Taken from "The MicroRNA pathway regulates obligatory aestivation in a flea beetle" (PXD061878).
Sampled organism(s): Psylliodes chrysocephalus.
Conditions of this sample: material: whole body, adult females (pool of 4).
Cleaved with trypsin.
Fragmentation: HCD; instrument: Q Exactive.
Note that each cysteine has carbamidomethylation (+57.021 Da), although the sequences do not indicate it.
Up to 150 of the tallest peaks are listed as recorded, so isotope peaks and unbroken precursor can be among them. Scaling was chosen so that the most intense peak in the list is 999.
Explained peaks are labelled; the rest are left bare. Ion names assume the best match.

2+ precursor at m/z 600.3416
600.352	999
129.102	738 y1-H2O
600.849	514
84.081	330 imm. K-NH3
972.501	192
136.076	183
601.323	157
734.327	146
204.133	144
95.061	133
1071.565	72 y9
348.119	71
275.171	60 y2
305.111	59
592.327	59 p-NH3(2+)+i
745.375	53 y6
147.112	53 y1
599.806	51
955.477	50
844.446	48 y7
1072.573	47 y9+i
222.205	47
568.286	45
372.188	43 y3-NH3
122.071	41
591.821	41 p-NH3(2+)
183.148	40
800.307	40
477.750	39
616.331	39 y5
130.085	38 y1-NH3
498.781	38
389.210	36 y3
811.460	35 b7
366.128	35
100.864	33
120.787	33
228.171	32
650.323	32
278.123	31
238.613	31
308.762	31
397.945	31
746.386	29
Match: KLNVELNNQK
Chance of being right: 0.99
Chemical formula: C51H90N16O17
Precursor error: +1.4 ppm
Backbone bonds with an ion: 7 of 9
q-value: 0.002
Protein: Propionyl-CoA carboxylase (PSYICH_LOCUS15571, A0A9P0GNV9)
Species: Psylliodes chrysocephalus
Observed mass: 1198.669 Da
Residues whose order the peaks leave open: L2-N3, L6-N7